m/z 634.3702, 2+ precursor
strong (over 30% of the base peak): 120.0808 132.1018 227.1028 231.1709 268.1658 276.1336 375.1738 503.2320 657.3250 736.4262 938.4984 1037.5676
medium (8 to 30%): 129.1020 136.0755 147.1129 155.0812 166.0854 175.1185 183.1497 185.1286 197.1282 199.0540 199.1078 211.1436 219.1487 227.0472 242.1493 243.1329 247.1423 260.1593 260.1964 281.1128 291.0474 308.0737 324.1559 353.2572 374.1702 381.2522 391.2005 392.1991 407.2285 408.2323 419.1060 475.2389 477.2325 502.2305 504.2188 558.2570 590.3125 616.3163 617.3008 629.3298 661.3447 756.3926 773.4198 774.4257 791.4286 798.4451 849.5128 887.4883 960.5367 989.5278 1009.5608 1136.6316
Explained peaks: 120.0808: immonium F | 132.1018: y1 | 155.0812: b2 | 231.1709: y2 | 268.1658: b3 | 324.1559: int PPE | 353.2572: a4 | 381.2522: b4 | 558.2570: int PPESF | 657.3250: int PPESFV | 773.4198: b8-H2O | 791.4286: b8 | 887.4883: y8 | 938.4984: b9 | 1037.5676: b10 | 1136.6316: b11
Best candidate: GPILPPESFVVL
Confidence in the match: very strong
Modified residues: none; Theoretical neutral mass: 1266.7224 Da; Mass error: +2.7 ppm; Intensity explained: 36%; Backbone bonds with an ion: 7 of 11; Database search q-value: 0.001; Source protein: Procollagen C-endopeptidase enhancer 1 (Pcolce, Q61398); Stretches of unproven order: G1-P2, P5-S8

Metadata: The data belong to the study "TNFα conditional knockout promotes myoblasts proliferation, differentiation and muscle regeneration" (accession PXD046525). This one is from Mus musculus. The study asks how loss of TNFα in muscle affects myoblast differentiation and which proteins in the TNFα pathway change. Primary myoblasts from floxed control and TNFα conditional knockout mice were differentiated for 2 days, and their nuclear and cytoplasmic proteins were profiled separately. Sample conditions: material: primary myoblasts; genotype: floxed control (Tnf flox); time: 2 days differentiation; extract: nuclear protein fraction. The peptides result from digestion with trypsin. Instrument: Orbitrap Exploris 480, HCD.